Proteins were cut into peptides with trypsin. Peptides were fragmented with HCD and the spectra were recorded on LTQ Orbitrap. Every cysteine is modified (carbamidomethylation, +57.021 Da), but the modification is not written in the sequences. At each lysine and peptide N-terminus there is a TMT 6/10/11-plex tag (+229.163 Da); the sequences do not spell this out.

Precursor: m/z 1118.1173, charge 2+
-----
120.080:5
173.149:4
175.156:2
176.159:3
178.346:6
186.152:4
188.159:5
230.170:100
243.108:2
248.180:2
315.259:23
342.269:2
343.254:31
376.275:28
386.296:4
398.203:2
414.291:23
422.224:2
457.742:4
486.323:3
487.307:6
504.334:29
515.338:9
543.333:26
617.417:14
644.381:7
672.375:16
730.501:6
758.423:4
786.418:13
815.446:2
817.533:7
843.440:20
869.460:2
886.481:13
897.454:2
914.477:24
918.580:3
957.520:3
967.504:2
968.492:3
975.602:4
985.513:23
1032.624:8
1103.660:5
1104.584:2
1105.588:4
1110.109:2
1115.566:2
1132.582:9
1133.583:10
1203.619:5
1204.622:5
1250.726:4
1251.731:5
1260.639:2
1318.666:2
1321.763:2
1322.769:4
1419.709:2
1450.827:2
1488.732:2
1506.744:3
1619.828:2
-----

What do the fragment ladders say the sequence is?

The precursor's neutral mass is 2234.220 Da, given m/z 1118.1173 and charge 2+.

y ladder, starting at 19.018 for water plus a proton, read from the C-terminus:
y1 376.275: +357.257 = K(+229.16)
y2 504.334: +128.059 = Q
y3 617.417: +113.083 = L/I
y4 730.501: +113.084 = L/I
y5 817.533: +87.032 = S
y6 918.580: +101.047 = T
y7 975.602: +57.022 = G
y8 1032.624: +57.022 = G
y9 1103.660: +71.036 = A
y10 1250.726: +147.066 = F
y11 1321.763: +71.037 = A
From: last y ion; to: whole peptide (MH+); difference: 913.46 = an unresolved gap

b series | from N-terminus | start H+ (1.007):
b1 343.254: +342.247 = L/I with the terminal +229.16
b2 414.291: +71.037 = A
b3 543.333: +129.042 = E
b4 672.375: +129.042 = E
b5 786.418: +114.043 = N
b6 843.440: +57.022 = G
b7 914.477: +71.037 = A
b8 985.513: +71.036 = A
b9 1132.582: +147.069 = F
b10 1203.619: +71.037 = A
b11 1260.639: +57.020 = G

The sequence assigned to this spectrum is IAEENGAAFAGGTSLIQK, and its computed mass is 2234.231 Da. Telling L from I takes more than these masses.

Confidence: secure, 99%
Peak labels: 120.080 (immonium F) | 230.170 (tag ion) | 243.108 (internal-NGA) | 315.259 (a1) | 343.254 (b1) | 376.275 (y1) | 386.296 (a2) | 414.291 (b2) | 486.323 (y2-H2O) | 487.307 (y2-NH3) | 504.334 (y2) | 515.338 (a3) | 543.333 (b3) | 617.417 (y3) | 644.381 (a4) | 672.375 (b4) | 730.501 (y4) | 758.423 (a5) | 786.418 (b5) | 815.446 (a6) | 817.533 (y5) | 843.440 (b6) | 886.481 (a7) | 897.454 (b7-NH3) | 914.477 (b7) | 918.580 (y6) | 957.520 (a8) | 967.504 (b8-H2O) | 968.492 (b8-NH3) | 975.602 (y7) | 985.513 (b8) | 1032.624 (y8) | 1103.660 (y9) | 1104.584 (a9) | 1132.582 (b9) | 1133.583 (b9 iso1) | 1203.619 (b10) | 1204.622 (b10 iso1) | 1250.726 (y10) | 1251.731 (y10 iso1) | 1260.639 (b11) | 1321.763 (y11) | 1322.769 (y11 iso1)